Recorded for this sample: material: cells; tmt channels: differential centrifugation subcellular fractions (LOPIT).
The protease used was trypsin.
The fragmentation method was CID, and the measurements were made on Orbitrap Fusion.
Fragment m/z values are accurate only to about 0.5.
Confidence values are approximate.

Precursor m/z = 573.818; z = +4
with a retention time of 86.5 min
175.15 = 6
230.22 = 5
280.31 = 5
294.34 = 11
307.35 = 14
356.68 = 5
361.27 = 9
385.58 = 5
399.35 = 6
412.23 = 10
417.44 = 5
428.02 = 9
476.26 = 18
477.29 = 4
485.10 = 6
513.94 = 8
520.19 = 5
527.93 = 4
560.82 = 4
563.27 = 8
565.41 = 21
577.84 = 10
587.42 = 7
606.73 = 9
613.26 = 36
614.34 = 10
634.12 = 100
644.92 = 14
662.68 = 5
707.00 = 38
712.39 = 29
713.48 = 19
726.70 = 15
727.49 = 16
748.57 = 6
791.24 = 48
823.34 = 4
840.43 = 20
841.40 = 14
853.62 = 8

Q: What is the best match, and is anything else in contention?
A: [+229.1629]-K[+229.1629]PLGPSDIWQVHDADR
Probability correct: 99%
Other candidates: none in contention

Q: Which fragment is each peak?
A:
m/z 175.15: y1
m/z 294.34: b1²⁺
m/z 307.35: y5²⁺
m/z 356.68: y6²⁺
m/z 361.27: y3
m/z 399.35: b3²⁺
m/z 428.02: b4²⁺
m/z 476.26: y4
m/z 477.29: y4 iso1
m/z 513.94: y8²⁺
m/z 587.42: b1
m/z 606.73: b12³⁺
m/z 613.26: y5
m/z 614.34: y5 iso1
m/z 634.12: b8²⁺
m/z 644.92: b13³⁺
m/z 707.00: b15³⁺
m/z 712.39: y6
m/z 748.57: y13²⁺
m/z 791.24: b10²⁺
m/z 823.34: y7-NH3
m/z 840.43: y7
m/z 841.40: y7 iso1
m/z 853.62: y15²⁺

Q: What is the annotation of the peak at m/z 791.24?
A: The annotation at m/z 791.24 is b10²⁺, which stands for the first 10 residues (KPLGPSDIWQ), charge 2+.